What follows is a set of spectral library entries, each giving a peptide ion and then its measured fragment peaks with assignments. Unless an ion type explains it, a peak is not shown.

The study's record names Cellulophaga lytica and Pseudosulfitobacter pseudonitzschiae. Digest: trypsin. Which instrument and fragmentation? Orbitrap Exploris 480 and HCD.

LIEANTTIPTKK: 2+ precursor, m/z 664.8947
473.31: 1000 y4
1102.61: 945 y10
199.18: 942 a2
227.18: 463 b2
973.57: 449 y9
902.53: 324 y8
551.81: 249 y10^2
788.49: 208 y7
356.22: 197 b3
327.20: 157 internal-PTK
687.44: 155 y6
542.81: 141 y10-H2O^2
1085.59: 131 y10-NH3
1084.60: 128 y10-H2O
608.35: 126 y11^2
586.39: 108 y5
455.30: 90 y4-H2O
543.30: 78 y10-NH3^2
129.10: 69 y1-H2O
1215.70: 63 y11
147.11: 55 y1
314.17: 53 internal-IEA
885.50: 53 y8-NH3
427.25: 52 b4
243.13: 52 internal-IE
725.38: 49 b7-H2O
956.54: 48 y9-NH3
655.88: 48 p-H2O^2
275.21: 47 y2
656.37: 38 p-NH3^2
726.37: 34 b7-NH3
884.51: 32 y8-H2O
315.13: 32 internal-EAN
Posterior probability: 99%

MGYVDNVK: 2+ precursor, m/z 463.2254
794.41: 1000 y7
104.05: 884 Imm-M
136.08: 437 Imm-Y
574.32: 382 y5
737.38: 277 y6
475.25: 252 y4
129.10: 201 y1-H2O
189.07: 179 b2
147.11: 106 y1
161.08: 74 a2
Posterior probability: 99%

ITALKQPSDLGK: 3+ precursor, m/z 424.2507
129.10: 1000 y1-H2O
616.33: 1000 y6
579.33: 500 y11^2
727.36: 424 y7-NH3
187.14: 369 a2
147.11: 341 y1
204.13: 322 y2
101.07: 284 Imm-Q
872.48: 248 y8
317.22: 231 y3
436.75: 218 y8^2
215.14: 203 b2
744.39: 184 y7
173.09: 175 internal-TA
528.81: 171 y10^2
726.38: 164 y7-H2O
493.29: 162 y9^2
242.19: 161 internal-LK
130.09: 133 y1-NH3
441.28: 104 internal-ALKQ
145.10: 103 internal-TA-CO
Posterior probability: 99%